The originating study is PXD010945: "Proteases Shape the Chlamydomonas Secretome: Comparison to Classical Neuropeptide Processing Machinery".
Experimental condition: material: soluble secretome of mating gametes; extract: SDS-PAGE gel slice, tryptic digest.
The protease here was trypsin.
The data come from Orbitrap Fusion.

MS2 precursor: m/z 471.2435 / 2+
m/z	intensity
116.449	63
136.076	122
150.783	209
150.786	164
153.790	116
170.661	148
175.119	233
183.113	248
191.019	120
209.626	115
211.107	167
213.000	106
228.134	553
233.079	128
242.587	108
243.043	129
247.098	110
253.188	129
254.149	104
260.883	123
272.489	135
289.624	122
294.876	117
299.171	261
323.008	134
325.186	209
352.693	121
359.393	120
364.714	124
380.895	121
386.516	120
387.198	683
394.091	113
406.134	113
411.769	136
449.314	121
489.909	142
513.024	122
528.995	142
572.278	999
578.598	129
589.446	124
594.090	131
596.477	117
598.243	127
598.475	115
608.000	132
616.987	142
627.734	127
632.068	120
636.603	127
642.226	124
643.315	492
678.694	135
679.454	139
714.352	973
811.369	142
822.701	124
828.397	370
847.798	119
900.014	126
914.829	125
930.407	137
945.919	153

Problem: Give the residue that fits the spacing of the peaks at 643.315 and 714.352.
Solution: With a residue mass of 71.037, alanine (A) matches the gap of 71.037.

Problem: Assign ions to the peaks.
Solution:
mz,ion
175.119,y1
387.198,y3
572.278,y5
643.315,y6
714.352,y7
828.397,y8
228.134,b2
299.171,b3
811.369,y8-NH3
211.107,b2-NH3

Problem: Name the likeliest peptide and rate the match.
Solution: LNAAGQPDR
P(correct): 99%

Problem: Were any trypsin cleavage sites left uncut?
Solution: Missed cleavages: none.

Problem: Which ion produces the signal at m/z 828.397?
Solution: The peak at m/z 828.397 is the ion y8, which here means the last 8 residues (NAAGQPDR), charge 1+.

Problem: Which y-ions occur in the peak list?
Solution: y1, y3, y5, y6, y7 and y8.